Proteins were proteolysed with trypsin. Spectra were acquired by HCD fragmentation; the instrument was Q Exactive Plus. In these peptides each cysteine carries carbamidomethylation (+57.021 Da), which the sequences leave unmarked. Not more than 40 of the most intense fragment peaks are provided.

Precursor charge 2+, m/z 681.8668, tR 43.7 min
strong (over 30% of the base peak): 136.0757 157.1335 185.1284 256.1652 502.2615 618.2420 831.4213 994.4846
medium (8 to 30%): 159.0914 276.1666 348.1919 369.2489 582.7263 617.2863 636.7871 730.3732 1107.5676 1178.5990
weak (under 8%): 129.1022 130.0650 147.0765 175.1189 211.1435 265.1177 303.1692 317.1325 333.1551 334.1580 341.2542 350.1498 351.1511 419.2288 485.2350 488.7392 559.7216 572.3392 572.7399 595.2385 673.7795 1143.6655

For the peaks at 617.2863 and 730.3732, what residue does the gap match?
That is a gap of 113.0869, so it matches leucine or isoleucine (L/I) (residue mass 113.0841).

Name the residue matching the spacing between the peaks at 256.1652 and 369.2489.
A difference of 113.0837 is observed; it matches leucine or isoleucine (L/I), residue mass 113.0841.

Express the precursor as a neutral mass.
Take the m/z, subtract 1.00728, multiply what remains by 2, and you get 1361.719 Da.

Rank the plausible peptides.
AIALYTIDPETR
How sure: secure

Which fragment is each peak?
502.2615 y4+
256.1652 b3+
185.1284 b2+
157.1335 a2+
994.4846 y8+
136.0757 Imm-Y
831.4213 y7+
276.1666 y2+
1178.5990 y10+
730.3732 y6+
348.1919 internal ALY
1107.5676 y9+
617.2863 y5+
369.2489 b4+
175.1189 y1+
341.2542 a4+
488.7392 y8-H2O++
265.1177 internal YT
485.2350 y4-NH3+

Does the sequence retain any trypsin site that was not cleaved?
Count: 0.

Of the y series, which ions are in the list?
y1, y2, y4, y5, y6, y7, y8, y9 and y10.

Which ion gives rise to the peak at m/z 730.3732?
m/z 730.3732 represents y6+, namely the last 6 residues (IDPETR), charge 1+.

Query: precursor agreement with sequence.
Using the theoretical m/z of 681.8668, one obtains an error of 0.0 ppm.